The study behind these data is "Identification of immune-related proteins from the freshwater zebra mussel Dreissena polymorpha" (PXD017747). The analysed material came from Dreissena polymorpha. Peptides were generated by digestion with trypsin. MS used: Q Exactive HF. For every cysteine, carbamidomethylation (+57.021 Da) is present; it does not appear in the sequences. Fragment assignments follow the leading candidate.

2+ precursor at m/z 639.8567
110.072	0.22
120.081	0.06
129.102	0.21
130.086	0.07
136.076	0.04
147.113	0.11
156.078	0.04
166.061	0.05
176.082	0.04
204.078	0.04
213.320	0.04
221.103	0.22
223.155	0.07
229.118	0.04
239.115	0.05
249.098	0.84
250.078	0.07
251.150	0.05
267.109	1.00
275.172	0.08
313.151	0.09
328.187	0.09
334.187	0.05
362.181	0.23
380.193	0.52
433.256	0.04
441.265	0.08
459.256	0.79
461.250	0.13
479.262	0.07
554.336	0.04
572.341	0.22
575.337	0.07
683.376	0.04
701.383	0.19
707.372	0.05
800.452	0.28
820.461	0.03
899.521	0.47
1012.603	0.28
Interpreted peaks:
707.372 y6
820.461 y7 +I
459.256 b4
572.341 b5 +I
701.383 b6 +E
554.336 b5-H2O
683.376 b6-H2O
136.076 Y immonium
Peptide call: VVYPIESSTKR 40%
Precursor neutral mass: 1277.699 Da